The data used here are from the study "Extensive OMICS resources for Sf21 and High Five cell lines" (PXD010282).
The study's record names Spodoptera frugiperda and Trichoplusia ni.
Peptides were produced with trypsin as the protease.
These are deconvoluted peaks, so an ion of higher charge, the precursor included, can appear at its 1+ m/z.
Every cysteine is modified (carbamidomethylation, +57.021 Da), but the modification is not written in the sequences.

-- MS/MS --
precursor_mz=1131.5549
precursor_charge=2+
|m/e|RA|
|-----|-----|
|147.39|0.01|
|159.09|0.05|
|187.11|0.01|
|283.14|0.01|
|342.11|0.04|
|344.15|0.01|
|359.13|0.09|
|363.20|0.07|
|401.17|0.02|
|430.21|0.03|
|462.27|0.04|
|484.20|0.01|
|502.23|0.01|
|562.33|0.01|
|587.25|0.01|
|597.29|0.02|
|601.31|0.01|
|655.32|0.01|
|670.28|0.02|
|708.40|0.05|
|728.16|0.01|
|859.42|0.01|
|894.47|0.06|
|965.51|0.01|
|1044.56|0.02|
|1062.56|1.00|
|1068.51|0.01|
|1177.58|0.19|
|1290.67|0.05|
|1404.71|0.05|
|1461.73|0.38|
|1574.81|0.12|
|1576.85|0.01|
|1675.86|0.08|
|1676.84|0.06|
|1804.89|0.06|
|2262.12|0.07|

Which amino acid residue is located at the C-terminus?
The residue is arginine (R).

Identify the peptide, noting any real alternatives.
  WGDVETLGNLDPAGEFVVSTR 0.99

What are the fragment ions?
159.09 [imm(W)] | 187.11 [internal VS] | 344.15 [internal DVE] | 359.13 [b3] | 363.20 [y3] | 401.17 [internal GDVE] | 462.27 [y4] | 502.23 [internal PAGEF] | 587.25 [b5] | 670.28 [b6-H2O] | 708.40 [y6] | 894.47 [y8] | 965.51 [y9] | 1044.56 [y10-H2O] | 1062.56 [y10] | 1068.51 [b10-NH3] | 1177.58 [y11] | 1290.67 [y12] | 1404.71 [y13] | 1461.73 [y14] | 1574.81 [y15] | 1675.86 [y16] | 1804.89 [y17]